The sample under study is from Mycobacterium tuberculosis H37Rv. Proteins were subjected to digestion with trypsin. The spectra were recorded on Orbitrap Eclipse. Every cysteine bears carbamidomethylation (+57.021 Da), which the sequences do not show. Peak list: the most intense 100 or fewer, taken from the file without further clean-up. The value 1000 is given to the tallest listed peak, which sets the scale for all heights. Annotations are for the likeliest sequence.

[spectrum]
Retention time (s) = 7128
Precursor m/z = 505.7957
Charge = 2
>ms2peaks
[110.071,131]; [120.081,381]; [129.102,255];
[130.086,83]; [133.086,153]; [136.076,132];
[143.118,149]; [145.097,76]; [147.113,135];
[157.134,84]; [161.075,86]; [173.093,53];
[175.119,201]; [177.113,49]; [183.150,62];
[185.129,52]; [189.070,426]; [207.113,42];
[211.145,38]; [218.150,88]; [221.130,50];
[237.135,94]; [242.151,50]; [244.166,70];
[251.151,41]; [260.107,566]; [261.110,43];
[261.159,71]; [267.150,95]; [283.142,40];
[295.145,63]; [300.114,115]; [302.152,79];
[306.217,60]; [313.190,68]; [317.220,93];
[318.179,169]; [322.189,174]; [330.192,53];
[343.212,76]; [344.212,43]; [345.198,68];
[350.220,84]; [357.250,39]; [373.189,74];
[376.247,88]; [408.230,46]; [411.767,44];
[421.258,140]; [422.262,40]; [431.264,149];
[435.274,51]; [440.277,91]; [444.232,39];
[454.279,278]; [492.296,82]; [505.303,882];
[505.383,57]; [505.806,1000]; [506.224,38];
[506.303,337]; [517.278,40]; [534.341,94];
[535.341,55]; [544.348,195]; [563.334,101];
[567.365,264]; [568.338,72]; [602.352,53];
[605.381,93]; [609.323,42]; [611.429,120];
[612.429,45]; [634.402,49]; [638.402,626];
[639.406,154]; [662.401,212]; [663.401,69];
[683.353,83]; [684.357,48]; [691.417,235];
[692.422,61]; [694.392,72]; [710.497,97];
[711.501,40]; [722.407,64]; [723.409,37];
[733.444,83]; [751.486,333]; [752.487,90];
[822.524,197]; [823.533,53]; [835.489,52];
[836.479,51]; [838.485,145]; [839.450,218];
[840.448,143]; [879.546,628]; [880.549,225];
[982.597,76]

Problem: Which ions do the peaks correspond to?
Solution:
* 147.113 = y1 +K
* 218.150 = y2 +A
* 317.220 = y3 +V
* 454.279 = y4 +H
* 567.365 = y5 +L
* 638.402 = y6 +A
* 751.486 = y7 +L
* 376.247 = y7²⁺
* 822.524 = y8 +A
* 411.767 = y8²⁺
* 879.546 = y9 +G
* 440.277 = y9²⁺
* 189.070 = b2 +MG
* 260.107 = b3 +A
* 373.189 = b4 +L
* 444.232 = b5 +A
* 129.102 = y1-H2O
* 130.086 = y1-NH3
* 161.075 = a2
* 345.198 = a4
* 242.151 = internal GAL
* 313.190 = internal GALA
* 322.189 = internal ALH
* 350.220 = internal LHV
* 421.258 = internal ALHV
* 435.274 = internal LALH
* 110.071 = imm H
* 261.110 = b3 13C
* 422.262 = internal ALHV 13C
* 639.406 = y6 13C
* 752.487 = y7 13C
* 823.533 = y8 13C
* 880.549 = y9 13C

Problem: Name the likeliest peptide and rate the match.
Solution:
#1 MGALALHVAK (prob. 99%)

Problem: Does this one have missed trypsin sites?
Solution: It has none.

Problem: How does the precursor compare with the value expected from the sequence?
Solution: Calc. m/z 505.7944, error +2.5 ppm.

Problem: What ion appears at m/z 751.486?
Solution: At m/z 751.486: y7, corresponding to the last 7 residues (LALHVAK), charge 1+.

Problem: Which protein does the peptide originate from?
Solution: Phosphate-specific transport system accessory protein PhoU homolog 2 (phoU2, P9WI95), residues 93 to 102.